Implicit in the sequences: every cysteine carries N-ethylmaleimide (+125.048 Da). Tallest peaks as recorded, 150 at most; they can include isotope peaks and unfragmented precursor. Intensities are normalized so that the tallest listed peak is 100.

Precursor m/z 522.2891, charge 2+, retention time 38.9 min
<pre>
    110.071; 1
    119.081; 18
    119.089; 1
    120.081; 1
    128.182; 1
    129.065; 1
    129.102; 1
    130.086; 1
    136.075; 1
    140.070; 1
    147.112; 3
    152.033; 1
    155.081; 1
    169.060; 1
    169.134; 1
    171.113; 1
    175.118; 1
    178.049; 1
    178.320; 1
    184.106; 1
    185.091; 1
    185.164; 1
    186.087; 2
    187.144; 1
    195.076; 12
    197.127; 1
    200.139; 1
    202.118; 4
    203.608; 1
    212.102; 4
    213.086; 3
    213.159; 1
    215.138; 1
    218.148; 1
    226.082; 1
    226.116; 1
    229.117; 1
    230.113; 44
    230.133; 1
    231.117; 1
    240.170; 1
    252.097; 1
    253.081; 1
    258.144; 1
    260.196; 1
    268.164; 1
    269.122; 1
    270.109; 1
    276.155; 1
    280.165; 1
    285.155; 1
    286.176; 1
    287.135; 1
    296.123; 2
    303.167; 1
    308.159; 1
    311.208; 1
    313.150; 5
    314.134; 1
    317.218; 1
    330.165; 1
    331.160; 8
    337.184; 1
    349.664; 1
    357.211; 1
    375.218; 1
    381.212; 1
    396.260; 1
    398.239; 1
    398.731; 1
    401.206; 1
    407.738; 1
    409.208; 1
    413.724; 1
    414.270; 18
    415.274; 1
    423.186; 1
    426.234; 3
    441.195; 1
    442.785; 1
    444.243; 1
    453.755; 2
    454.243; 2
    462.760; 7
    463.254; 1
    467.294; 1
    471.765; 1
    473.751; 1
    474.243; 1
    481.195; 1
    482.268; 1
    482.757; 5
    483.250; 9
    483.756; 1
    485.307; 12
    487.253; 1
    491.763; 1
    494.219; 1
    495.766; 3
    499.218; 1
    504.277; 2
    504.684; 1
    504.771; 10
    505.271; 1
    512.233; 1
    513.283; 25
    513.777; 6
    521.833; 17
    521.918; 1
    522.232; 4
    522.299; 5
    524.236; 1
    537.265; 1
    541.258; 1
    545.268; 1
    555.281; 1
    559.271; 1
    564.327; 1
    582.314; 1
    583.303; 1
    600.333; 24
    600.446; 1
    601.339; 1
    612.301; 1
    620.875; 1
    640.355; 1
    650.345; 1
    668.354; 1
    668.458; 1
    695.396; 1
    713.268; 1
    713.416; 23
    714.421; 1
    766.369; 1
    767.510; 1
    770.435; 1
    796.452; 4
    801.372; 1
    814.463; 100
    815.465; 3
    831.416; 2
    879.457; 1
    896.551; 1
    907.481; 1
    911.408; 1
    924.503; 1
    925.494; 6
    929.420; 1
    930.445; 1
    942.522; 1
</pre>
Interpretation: TQTIDAPGLK (very high)
Precursor error: -2.1 ppm
Precursor neutral mass: 1042.564 Da
Order not shown by the fragments: none
Fragment annotation: 814.463 y8, 230.113 b2, 513.283 p-H2O^2, 600.333 y6, 713.416 y7, 414.270 y4, 485.307 y5, 331.160 b3, 462.760 y9-H2O^2, 513.777 p-NH3^2, 925.494 y9-NH3, 313.150 b3-H2O, 796.452 y8-H2O, 212.102 b2-H2O, 202.118 a2, 147.112 y1, 815.465 y8 iso1, 213.086 b2-NH3, 426.234 b4-H2O, 314.134 b3-NH3, 129.102 y1-H2O, 471.765 y9^2, 130.086 y1-NH3, 187.144 internal TI-CO, 357.211 y7^2, 317.218 y3, 268.164 internal PGL, 541.258 b5-H2O, 260.196 y2, 612.301 b6-H2O, 197.127 internal TI-H2O, 463.254 y9-NH3^2, 396.260 y4-H2O, 215.138 internal TI, 398.731 y8-H2O^2, 879.457 b9-H2O, 330.165 internal TID, 942.522 y9, 559.271 b5, 155.081 internal PG, 231.117 b2 iso1, 601.339 y6 iso1, 766.369 b8-H2O, 229.117 internal ID, 714.421 y7 iso1, 407.738 y8^2, 924.503 y9-H2O, 415.274 y4 iso1, 444.243 b4, 171.113 internal GL, 583.303 y6-NH3, 226.116 internal APG, 303.167 a3

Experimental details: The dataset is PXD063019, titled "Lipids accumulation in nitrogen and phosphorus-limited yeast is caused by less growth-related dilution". Species in the dataset: Yarrowia lipolytica and Rhodotorula toruloides. Sample details: strain: IFO0880; material: cells; method: label-free data-dependent acquisition, Orbitrap Fusion Lumos. For digestion, trypsin was used. The data were collected using HCD fragmentation.